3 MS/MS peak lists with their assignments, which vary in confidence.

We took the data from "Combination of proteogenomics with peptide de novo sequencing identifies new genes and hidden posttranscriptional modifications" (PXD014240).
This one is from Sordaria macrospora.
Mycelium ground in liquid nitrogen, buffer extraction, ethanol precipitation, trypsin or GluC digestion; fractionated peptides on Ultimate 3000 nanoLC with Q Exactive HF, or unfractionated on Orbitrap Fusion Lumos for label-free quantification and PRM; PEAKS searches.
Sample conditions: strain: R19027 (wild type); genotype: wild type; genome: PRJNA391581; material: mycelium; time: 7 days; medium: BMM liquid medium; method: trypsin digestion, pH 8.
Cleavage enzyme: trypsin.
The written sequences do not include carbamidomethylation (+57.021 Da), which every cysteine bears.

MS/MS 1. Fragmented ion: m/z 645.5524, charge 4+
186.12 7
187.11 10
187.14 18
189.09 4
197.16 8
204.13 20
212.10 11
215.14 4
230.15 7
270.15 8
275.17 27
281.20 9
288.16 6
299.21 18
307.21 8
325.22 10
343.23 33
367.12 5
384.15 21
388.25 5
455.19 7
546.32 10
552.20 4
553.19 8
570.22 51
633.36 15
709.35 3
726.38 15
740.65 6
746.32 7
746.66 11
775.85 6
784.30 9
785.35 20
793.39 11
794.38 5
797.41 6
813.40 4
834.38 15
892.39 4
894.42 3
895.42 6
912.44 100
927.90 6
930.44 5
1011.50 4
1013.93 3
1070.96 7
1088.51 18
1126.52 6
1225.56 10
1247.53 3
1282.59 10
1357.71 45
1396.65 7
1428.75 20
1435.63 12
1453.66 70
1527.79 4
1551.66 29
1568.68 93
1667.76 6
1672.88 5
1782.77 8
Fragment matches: 186.12 (y2-H2O+), 187.11 (y2-NH3+), 187.14 (TI-CO internal), 204.13 (y2+), 212.10 (PN internal), 215.14 (TI internal), 230.15 (b2+), 275.17 (y3+), 325.22 (b3-H2O+), 343.23 (b3+), 384.15 (PNGD internal), 388.25 (y4+), 455.19 (PNGDA internal), 546.32 (y6+), 570.22 (PNGDAD internal), 633.36 (y7+), 709.35 (b7-NH3+), 726.38 (b7+), 746.32 (y23+++), 775.85 (y16-H2O++), 793.39 (y8+), 797.41 (b8+), 834.38 (y17++), 894.42 (b9-H2O+), 895.42 (b9-NH3+), 912.44 (b9+), 930.44 (y9+), 1011.50 (b10+), 1088.51 (y11+), 1126.52 (b11+), 1225.56 (y12+), 1282.59 (y13+), 1396.65 (y14+), 1435.63 (y15-H2O+), 1453.66 (y15+), 1551.66 (y16-NH3+), 1568.68 (y16+), 1667.76 (y17+), 1782.77 (y18+)
First choice: KTIPNGDADVDGNGHGTHCSGTIAGK, confident
Formula: C104H167N35O40S
Bonds covered: 18 of 25
Observed mass: 2578.180 Da
Specificity: one end was not made by the enzyme
Residues whose order the peaks leave open: K1-T2, P4-D7, G16-T17, G21-T22, G25-K26

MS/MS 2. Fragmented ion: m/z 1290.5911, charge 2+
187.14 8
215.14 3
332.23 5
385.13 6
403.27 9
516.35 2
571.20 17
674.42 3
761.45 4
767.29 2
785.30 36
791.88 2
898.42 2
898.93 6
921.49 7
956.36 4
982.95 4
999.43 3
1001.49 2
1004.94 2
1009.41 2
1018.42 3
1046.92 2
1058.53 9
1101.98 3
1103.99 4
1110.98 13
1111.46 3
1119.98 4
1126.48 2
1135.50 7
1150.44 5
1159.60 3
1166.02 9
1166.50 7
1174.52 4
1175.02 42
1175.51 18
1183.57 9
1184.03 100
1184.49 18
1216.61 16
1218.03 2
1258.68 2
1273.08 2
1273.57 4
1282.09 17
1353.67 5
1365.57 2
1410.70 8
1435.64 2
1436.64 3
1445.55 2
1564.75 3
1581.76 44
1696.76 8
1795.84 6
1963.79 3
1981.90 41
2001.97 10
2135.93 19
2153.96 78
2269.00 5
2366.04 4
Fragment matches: 187.14 (a2+), 215.14 (b2+), 332.23 (y3+), 385.13 (PN[Deamidated]GD internal), 403.27 (y4+), 516.35 (y5+), 571.20 (PN[Deamidated]GDAD internal), 674.42 (y7+), 761.45 (y8+), 898.42 (y18++), 921.49 (y9+), 982.95 (y20-NH3++), 999.43 (b10+), 1058.53 (y10+), 1126.48 (y23-NH3++), 1159.60 (y11+), 1174.52 (y24-H2O++), 1175.02 (y24-NH3++), 1216.61 (y12+), 1282.09 (parent-NH3++), 1353.67 (y13+), 1410.70 (y14+), 1564.75 (y16-NH3+), 1581.76 (y16+), 1696.76 (y17+), 1795.84 (y18+), 1963.79 (b20+), 1981.90 (y20+), 2135.93 (y22-H2O+), 2153.96 (y22+), 2269.00 (y23+), 2366.04 (y24+)
First choice: TIPN[Deamidated]GDADVDGNGHGTHCSGTIAGKK, confident
Formula: C104H166N34O41S
Bonds covered: 19 of 25
Observed mass: 2579.168 Da
Residues whose order the peaks leave open: T1-I2, G5-D6, A7-D8, G11-N12, G24-K26

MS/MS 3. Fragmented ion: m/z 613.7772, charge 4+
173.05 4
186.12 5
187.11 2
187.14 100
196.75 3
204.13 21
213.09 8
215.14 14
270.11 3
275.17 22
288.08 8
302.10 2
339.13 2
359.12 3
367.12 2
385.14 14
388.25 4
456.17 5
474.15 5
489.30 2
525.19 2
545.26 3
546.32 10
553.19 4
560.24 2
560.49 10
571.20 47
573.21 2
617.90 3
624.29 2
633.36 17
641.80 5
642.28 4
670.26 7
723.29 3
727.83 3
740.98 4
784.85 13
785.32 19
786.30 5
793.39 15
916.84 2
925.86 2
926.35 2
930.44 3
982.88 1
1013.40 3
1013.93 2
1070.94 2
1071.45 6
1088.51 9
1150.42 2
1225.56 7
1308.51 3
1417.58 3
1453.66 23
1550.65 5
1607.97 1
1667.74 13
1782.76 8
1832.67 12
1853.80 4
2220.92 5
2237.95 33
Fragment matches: 186.12 (y2-H2O+), 187.11 (y2-NH3+), 187.14 (a2+), 204.13 (y2+), 213.09 (PN[Deamidated] internal), 215.14 (b2+), 270.11 (PN[Deamidated]G internal), 275.17 (y3+), 288.08 (N[Deamidated]GD internal), 302.10 (DAD internal), 359.12 (N[Deamidated]GDA internal), 385.14 (PN[Deamidated]GD internal), 388.25 (y4+), 456.17 (PN[Deamidated]GDA internal), 489.30 (y5+), 546.32 (y6+), 560.24 (y23++++), 571.20 (PN[Deamidated]GDAD internal), 633.36 (y7+), 641.80 (y13++), 784.85 (y16++), 793.39 (y8+), 930.44 (y9+), 1070.94 (y22++), 1088.51 (y11+), 1225.56 (y12+), 1453.66 (y15+), 1667.74 (y17+), 1782.76 (y18+), 1853.80 (y19+), 2220.92 (y23-NH3+), 2237.95 (y23+)
First choice: TIPN[Deamidated]GDADVDGNGHGTHCSGTIAGK, leaning
Observed mass: 2451.080 Da